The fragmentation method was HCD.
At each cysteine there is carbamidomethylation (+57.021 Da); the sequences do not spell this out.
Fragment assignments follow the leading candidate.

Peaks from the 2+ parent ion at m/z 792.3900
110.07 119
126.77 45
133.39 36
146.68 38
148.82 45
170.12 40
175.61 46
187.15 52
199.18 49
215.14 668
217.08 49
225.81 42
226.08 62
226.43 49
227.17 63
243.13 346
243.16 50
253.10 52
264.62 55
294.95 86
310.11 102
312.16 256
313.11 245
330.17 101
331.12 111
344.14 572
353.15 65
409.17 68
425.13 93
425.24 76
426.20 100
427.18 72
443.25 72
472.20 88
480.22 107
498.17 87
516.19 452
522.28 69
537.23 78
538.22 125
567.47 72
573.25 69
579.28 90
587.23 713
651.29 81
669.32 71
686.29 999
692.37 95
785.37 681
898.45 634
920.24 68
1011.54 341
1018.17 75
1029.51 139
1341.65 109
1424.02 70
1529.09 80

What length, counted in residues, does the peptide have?
It has 15 residues.

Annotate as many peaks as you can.
686.29,y7
587.23,y6
785.37,y8
215.14,a2
898.45,y9
344.14,y3
516.19,y5
243.13,b2
1011.54,y10
312.16,int(DTL-H2O)
313.11,int(NDT-H2O)
110.07,imm. H
331.12,int(NDT)
1341.65,y13
310.11,int(GDH)
330.17,int(DTL)
472.20,b4
498.17,y5-H2O
669.32,b6-NH3
573.25,b5
227.17,int(LL)
217.08,int(DT)
199.18,int(LL-CO)

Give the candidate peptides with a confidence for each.
LENDTLLVVAGDHGM
Estimated probability: 0.99
Runners-up: n/a

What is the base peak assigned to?
The signal at m/z 686.29 is annotated y7: the last 7 residues (VAGDHGM), charge 1+.

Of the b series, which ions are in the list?
b2, b4 and b5.